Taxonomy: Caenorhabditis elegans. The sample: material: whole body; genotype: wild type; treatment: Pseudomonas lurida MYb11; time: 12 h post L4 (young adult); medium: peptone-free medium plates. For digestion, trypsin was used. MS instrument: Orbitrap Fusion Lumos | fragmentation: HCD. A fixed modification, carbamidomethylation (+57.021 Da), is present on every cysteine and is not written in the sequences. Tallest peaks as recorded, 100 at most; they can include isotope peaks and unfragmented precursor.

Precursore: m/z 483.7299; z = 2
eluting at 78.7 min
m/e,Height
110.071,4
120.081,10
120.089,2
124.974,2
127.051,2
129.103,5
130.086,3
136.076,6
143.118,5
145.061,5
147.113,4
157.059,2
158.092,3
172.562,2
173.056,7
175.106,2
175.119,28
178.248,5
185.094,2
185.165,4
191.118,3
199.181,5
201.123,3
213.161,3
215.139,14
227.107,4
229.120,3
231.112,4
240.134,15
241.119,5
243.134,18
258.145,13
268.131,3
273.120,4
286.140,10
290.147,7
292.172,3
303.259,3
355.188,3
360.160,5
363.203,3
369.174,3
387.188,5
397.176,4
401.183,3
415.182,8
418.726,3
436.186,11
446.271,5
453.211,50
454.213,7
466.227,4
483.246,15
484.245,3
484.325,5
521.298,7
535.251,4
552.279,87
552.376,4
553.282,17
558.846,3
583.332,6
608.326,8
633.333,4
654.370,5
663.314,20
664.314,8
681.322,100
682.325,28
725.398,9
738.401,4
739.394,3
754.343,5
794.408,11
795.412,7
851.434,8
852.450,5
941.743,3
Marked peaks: 175.119 [y1], 290.147 [y2], 453.211 [y3], 552.279 [y4], 681.322 [y5], 794.408 [y6], 851.434 [y7], 173.056 [b2], 286.140 [b3], 415.182 [b4], 158.092 [y1-17], 273.120 [y2-17], 436.186 [y3-17], 535.251 [y4-17], 663.314 [y5-18], 268.131 [b3-18], 397.176 [b4-18], 145.061 [a2], 258.145 [a3], 387.188 [a4], 201.123 [internal EV-28], 215.139 [internal LE-28], 229.120 [internal EV], 243.134 [internal LE], 136.076 [imm Y], 454.213 [y3+i], 553.282 [y4+i], 664.314 [y5-18+i], 682.325 [y5+i], 795.412 [y6+i]
Best hit: N[Deamidated]GLEVYDR
Estimated probability: 0.99
Alternative assignments: nothing close
Bond coverage: 7 of 7 | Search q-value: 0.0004 | Protein: Alkyldihydroxyacetonephosphate synthase (ads-1, O45218) | Location: 519-526 | Observed mass: 965.445 Da | Stretches of unproven order: none